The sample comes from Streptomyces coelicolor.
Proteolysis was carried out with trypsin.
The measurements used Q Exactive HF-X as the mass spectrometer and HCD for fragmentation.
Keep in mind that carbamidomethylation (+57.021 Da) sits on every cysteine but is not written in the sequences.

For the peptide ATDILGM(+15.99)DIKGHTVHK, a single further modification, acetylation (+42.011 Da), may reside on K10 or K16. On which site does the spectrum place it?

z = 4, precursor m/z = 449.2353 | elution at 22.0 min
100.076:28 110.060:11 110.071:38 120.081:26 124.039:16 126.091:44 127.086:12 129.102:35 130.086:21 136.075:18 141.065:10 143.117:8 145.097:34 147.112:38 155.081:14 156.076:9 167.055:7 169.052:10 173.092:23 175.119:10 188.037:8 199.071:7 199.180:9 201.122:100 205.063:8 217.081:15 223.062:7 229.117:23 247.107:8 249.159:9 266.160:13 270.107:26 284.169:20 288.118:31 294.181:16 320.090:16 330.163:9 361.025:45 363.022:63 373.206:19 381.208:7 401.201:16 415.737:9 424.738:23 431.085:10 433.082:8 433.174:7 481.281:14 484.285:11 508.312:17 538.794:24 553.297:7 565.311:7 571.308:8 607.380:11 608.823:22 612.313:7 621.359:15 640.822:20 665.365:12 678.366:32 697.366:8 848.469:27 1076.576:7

The modification lies on K10, hence ATDILGM(+15.99)DIK(+42.01)GHTVHK. When tested against y1 at 147.112, y2 at 284.169 and y6 at 678.366, the placement at K10 holds and the placement at K16 does not.

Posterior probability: 99%
Peak annotations: H immonium at 110.071 | K(ac)-NH3 immonium at 126.091 | y1-H2O at 129.102 | y1-NH3 at 130.086 | K(ac) immonium at 143.117 | a2 at 145.097 | y1 at 147.112 | b2-H2O at 155.081 | b2 at 173.092 | y2-H2O at 266.160 | b3-H2O at 270.107 | y2 at 284.169 | b3 at 288.118 | int GM(+15.99)D at 320.090 | int TDI at 330.163 | a4 at 373.206 | b4 at 401.201 | y7-H2O 2+ at 415.737 | y7 2+ at 424.738 | int LGM(+15.99)D at 433.174 | y8 2+ at 481.281 | y4 at 484.285 | y9 2+ at 538.794 | b6-H2O at 553.297 | b6 at 571.308 | y11-CH4SO 2+ at 608.823 | y10 2+ at 612.313 | y11 2+ at 640.822 | y12-CH4SO 2+ at 665.365 | y6 at 678.366 | y12 2+ at 697.366 | y7 at 848.469 | y9 at 1076.576